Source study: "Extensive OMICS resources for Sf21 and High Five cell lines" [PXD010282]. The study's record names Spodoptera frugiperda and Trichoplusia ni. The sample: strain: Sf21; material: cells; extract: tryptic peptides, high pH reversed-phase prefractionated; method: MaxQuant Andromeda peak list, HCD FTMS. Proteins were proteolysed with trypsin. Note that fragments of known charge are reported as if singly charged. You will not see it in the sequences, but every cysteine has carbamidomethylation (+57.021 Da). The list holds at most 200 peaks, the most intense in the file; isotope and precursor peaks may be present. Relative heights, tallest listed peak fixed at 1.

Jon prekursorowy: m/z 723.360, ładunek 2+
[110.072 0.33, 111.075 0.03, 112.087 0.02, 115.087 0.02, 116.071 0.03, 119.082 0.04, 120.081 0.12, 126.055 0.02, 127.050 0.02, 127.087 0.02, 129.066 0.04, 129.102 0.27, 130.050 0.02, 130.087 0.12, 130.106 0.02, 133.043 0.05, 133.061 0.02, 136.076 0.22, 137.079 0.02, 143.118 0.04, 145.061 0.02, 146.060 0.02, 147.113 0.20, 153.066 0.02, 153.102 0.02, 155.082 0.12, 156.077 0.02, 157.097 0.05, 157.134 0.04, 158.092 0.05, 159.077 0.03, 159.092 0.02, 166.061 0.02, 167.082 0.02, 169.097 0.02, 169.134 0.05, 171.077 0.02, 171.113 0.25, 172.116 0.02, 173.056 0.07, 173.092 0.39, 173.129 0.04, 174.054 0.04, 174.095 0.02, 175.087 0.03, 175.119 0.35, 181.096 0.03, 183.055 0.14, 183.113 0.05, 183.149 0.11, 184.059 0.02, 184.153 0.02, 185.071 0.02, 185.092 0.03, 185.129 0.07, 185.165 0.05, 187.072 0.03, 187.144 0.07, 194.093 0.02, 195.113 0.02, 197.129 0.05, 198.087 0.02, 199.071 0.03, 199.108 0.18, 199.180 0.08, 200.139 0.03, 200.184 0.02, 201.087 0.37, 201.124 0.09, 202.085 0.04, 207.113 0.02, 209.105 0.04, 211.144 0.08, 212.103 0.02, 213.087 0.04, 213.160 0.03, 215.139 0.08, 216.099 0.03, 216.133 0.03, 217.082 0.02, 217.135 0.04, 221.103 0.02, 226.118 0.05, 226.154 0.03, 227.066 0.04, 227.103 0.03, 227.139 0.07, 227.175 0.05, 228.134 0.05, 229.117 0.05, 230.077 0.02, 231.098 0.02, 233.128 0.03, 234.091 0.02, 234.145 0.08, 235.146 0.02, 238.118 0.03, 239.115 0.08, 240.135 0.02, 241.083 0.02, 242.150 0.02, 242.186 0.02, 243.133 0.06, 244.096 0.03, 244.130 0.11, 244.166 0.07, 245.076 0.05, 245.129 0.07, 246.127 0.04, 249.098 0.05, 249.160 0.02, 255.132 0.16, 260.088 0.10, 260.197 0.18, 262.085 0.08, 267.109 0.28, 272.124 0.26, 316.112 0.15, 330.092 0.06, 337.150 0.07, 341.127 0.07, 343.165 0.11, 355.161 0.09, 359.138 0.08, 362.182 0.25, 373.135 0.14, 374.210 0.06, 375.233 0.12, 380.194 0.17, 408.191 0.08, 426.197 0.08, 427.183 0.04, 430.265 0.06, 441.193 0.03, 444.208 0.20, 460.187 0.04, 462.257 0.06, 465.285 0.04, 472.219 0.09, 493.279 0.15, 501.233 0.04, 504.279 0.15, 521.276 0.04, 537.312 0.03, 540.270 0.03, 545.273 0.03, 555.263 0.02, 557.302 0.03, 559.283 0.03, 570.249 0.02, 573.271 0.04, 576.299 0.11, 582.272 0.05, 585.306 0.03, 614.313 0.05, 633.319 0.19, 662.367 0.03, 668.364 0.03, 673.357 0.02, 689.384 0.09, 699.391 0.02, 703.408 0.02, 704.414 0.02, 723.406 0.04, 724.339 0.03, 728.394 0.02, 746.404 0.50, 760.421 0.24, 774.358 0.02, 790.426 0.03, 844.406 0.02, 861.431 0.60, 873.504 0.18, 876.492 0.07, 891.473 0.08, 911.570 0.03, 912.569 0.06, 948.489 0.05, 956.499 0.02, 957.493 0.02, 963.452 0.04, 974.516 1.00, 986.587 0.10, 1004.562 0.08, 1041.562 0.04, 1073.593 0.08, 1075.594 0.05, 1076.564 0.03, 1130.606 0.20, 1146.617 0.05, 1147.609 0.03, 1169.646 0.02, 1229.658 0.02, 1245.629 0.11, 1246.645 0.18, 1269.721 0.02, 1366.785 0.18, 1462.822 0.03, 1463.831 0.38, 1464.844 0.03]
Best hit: AEN(+0.98)GVLDIEETVR 0.99
Molecular formula: C60H100N16O25; Theoretical neutral mass: 1444.7046 Da; Share of listed intensity explained: 31%; Bonds covered: 10 of 12; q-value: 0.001; Precursor neutral mass: 1444.705 Da; Residues whose order the peaks leave open: A1-E2, T11-V12
Ion assignments:
112.087 immonium R-NH3
158.092 y1-NH3
173.092 a2
174.095 a2 M+1
175.119 y1
201.087 b2
272.124 internal N(+0.98)GV
316.112 b3
373.135 b4
375.233 y3
504.279 y4
614.313 y11-H2O²⁺
633.319 y5
728.394 y6-H2O
746.404 y6
844.406 y7-NH3
861.431 y7
956.499 y8-H2O
957.493 y8-NH3
974.516 y8
1073.593 y9
1130.606 y10
1245.629 y11